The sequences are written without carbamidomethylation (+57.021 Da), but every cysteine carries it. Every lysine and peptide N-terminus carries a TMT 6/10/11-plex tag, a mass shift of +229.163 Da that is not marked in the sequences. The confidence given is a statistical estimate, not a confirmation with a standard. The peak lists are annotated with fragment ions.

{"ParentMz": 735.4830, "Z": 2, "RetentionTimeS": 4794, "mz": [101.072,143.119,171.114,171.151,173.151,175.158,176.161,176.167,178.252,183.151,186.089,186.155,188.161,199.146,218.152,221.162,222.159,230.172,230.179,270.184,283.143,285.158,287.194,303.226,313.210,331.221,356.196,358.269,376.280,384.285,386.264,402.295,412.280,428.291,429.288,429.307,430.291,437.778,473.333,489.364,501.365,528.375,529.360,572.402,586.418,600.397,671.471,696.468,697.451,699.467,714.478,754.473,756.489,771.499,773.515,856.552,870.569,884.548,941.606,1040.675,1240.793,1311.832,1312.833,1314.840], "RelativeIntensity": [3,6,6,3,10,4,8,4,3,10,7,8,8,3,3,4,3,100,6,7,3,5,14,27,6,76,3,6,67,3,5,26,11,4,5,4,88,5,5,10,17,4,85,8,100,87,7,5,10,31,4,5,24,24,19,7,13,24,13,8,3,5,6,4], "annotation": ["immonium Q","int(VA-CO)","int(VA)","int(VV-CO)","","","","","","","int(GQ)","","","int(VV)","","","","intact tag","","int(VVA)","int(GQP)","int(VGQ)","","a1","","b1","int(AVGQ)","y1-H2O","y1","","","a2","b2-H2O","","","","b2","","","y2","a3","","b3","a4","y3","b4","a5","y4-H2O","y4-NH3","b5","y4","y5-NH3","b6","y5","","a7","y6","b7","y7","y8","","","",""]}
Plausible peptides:
* TVVAVGQPIK, 0.99
PTMs: only the fixed ones | Molecular formula: C62[13C]8H122N14[15N]2O17 | Monoisotopic mass: 1468.9383 Da | Bonds covered: 9 of 9 | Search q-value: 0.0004 | Species: Desulfitobacterium hafniense

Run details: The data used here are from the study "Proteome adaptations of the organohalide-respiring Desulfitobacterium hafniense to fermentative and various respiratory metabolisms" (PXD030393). The sample is from Desulfitobacterium hafniense DCB-2. Experimental condition: strain: DCB-2; material: cells; extract: OFF-Gel peptide fraction; fraction: 12. enzyme=trypsin. These are HCD spectra acquired on Orbitrap Fusion Lumos.